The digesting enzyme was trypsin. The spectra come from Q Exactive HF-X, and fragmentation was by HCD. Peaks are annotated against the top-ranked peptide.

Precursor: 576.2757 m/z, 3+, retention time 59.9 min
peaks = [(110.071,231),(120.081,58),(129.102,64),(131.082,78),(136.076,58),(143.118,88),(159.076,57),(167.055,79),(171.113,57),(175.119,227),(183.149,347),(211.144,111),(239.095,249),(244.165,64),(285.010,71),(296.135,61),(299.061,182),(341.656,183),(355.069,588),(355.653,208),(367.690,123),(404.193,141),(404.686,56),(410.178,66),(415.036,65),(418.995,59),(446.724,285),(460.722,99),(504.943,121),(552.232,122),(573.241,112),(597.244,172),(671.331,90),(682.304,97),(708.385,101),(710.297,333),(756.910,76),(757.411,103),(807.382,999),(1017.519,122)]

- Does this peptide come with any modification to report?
  Yes, it has carbamidomethylation on C11.

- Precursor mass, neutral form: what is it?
  Evaluating 3 × (m/z − 1.00728) gives 1725.805 Da.

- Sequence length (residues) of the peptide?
  Number of residues: 14.

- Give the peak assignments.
  175.12 y1
597.24 y4
807.38 y6
404.19 y6++
1017.52 y8
159.08 b2
296.14 b3
410.18 b4
573.24 b5
710.30 b6
355.65 b6++
460.72 b8++
131.08 a2
682.30 a6
183.15 int. PL-CO
211.14 int. PL
552.23 int. HNYH
110.07 Imm-H
120.08 Imm-F
136.08 Imm-Y

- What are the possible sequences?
  SAHNYHPLPIC(+57.02)FDR - 0.99

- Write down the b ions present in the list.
  b2, b3, b4, b5, b6 and b8.

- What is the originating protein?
  Ornithine aminotransferase (A0A0F7SRA4), residues 21 to 34.

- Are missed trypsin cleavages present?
  The peptide contains none.